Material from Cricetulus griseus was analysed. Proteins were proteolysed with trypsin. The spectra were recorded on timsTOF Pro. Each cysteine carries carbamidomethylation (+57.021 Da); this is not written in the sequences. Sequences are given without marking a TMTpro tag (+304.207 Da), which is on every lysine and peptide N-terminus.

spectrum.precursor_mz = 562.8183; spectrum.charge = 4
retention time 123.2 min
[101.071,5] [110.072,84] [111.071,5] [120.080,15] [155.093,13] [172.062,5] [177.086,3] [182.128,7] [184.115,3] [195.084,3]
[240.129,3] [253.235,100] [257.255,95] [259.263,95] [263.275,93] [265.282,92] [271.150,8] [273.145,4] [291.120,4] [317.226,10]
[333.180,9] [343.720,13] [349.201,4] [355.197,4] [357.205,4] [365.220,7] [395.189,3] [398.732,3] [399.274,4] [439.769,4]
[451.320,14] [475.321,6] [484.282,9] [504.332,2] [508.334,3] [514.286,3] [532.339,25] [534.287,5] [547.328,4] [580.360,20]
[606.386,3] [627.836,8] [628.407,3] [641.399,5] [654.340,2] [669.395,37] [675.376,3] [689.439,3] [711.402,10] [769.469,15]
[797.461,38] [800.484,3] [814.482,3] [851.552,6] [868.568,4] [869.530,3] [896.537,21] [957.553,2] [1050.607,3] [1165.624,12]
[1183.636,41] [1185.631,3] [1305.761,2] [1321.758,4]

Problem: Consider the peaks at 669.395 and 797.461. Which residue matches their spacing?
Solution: The gap equals 128.066 and corresponds to glutamine (Q), which has a residue mass of 128.059.

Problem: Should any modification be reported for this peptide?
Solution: No, none to report.

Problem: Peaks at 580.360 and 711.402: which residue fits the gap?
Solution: Between the peaks lies a gap of 131.042, matching methionine (M), for which the residue mass is 131.040.

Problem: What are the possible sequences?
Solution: {"GLGHQVATDALVAMEK": "confident"}

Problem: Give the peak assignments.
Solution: 451.32 y1, 580.36 y2, 711.40 y3, 475.32 b2, 532.34 b3, 669.40 b4, 797.46 b5, 896.54 b6, 484.28 b7++, 1183.64 b9, 627.84 b10++, 439.77 b6-H2O++, 1050.61 b8-H2O, 1165.62 b9-H2O, 675.38 b11-H2O++, 641.40 a4, 101.07 imm. Q, 110.07 imm. H

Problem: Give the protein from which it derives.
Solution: RNA-splicing ligase RtcB homolog (Rtcb, A0A061IPK2), residues 264 to 279.

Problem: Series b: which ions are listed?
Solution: b2, b3, b4, b5, b6, b7, b9 and b10.